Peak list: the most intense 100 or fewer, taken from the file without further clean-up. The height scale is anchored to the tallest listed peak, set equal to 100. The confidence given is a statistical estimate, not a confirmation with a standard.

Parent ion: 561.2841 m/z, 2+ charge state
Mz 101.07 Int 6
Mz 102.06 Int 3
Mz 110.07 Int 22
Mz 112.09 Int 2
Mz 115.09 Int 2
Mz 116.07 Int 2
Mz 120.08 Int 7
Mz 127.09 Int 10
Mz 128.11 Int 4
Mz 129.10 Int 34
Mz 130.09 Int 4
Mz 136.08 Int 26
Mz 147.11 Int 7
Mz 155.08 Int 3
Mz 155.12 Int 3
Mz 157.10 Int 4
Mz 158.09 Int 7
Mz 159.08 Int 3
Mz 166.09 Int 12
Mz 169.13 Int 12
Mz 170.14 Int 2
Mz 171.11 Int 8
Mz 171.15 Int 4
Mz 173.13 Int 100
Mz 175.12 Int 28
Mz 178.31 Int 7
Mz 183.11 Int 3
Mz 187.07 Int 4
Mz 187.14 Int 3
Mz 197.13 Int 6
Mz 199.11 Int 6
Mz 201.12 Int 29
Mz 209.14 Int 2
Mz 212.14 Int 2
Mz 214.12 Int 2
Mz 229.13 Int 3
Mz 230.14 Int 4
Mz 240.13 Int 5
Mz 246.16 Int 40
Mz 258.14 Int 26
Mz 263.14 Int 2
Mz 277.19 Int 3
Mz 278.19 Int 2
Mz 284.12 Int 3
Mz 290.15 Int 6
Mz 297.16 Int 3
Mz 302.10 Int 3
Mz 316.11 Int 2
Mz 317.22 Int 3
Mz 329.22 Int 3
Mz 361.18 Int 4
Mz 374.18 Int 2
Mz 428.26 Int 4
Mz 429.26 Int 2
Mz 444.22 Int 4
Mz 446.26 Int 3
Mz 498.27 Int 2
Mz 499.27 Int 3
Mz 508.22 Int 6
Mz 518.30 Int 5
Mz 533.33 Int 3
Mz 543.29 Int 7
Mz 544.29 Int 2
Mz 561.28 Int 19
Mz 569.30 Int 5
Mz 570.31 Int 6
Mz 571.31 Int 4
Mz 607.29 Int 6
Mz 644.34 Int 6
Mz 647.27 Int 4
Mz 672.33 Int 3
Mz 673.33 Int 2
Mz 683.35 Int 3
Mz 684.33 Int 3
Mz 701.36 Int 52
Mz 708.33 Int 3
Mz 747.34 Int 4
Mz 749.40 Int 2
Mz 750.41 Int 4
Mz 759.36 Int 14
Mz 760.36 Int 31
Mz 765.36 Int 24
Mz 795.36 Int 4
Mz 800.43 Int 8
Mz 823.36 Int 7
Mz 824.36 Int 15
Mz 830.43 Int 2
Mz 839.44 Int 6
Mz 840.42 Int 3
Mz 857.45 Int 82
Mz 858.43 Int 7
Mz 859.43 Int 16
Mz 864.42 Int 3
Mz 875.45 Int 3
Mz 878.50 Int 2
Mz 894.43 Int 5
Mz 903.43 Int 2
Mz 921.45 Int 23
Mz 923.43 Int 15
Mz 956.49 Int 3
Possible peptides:
1) TVGVGTVM(ox)DAR, almost certain, 99%
Chemical formula: C45H80N14O17S
Calculated mass: 1120.5547 Da
Share of listed intensity explained: 54%
Bonds covered: 9 of 10
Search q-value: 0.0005
Source protein: Glucosamine-6-phosphate isomerase (O3P69_013389, A0AAW0TZY7)
Organism: Scylla paramamosain
Cleavage: one end was not made by the enzyme
Peaks accounted for: 112.09: Imm-R-NH3, 158.09: y1-NH3, 173.13: a2, 175.12: y1, 183.11: b2-H2O, 201.12: b2, 214.12: int. GVG, 229.13: y2-NH3, 240.13: b3-H2O, 246.16: y2, 258.14: b3, 361.18: y3, 374.18: y7-H2O^2+, 444.22: y4-CH4SO, 508.22: y4, 543.29: y5-CH4SO, 544.29: y5-CH4SO isotope, 561.28: prec^2+, 607.29: y5, 644.34: y6-CH4SO, 701.36: y7-CH4SO, 708.33: y6, 747.34: y7-H2O, 765.36: y7, 800.43: y8-CH4SO, 857.45: y9-CH4SO, 864.42: y8, 903.43: y9-H2O, 921.45: y9

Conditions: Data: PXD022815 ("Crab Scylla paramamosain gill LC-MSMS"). The sample was taken from Scylla paramamosain. Peptides were produced with trypsin as the protease. MS/MS on Orbitrap Fusion Lumos, fragmentation by HCD.